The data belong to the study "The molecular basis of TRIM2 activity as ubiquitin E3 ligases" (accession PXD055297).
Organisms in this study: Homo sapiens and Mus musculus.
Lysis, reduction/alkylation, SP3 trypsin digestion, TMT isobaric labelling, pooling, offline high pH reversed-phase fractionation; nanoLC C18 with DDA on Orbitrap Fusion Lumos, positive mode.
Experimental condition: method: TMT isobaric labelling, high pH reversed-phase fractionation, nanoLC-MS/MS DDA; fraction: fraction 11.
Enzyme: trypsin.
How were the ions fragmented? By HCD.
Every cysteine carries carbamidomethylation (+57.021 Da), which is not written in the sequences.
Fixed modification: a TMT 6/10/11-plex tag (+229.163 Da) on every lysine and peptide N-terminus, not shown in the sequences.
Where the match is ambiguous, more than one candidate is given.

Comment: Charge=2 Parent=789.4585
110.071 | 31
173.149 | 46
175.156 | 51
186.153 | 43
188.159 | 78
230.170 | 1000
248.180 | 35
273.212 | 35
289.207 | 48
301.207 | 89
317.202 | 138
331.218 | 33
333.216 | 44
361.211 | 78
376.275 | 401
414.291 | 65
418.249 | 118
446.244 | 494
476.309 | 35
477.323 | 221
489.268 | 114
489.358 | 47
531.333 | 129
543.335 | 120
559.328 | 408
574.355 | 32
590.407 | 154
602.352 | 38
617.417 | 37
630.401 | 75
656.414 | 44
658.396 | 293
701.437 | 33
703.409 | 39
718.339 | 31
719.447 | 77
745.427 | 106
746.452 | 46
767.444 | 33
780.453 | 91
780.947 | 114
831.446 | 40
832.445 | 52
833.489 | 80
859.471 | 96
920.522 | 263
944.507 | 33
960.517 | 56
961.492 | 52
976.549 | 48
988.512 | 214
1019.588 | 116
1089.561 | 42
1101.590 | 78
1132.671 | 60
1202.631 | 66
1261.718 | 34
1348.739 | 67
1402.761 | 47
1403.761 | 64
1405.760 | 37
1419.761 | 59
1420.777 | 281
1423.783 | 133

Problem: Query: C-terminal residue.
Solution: K = lysine.

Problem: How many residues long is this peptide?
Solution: 9 residues.

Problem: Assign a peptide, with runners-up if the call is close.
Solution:
- MQITEEQIK 90%

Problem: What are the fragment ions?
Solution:
230.17	tag ion
333.22	a1+
361.21	b1+
376.28	y1+
489.27	b2+
489.36	y2+
574.36	a3+
602.35	b3+
617.42	y3+
703.41	b4+
746.45	y4+
780.45	precursor-H2O++
780.95	precursor-NH3++
832.45	b5+
961.49	b6+
976.55	y6+
1202.63	b8+

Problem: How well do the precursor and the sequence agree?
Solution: Calc. m/z 789.4523, error +7.9 ppm.

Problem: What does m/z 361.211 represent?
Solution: The peak at m/z 361.211 belongs to b1+, i.e. the first residue (M), charge 1+.

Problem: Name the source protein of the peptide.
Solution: Importin-9 (IPO9, Q96P70, Homo sapiens), residues 368 to 376 (other genes whose proteins hold it: 1).

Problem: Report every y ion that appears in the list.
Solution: y1, y2, y3, y4 and y6.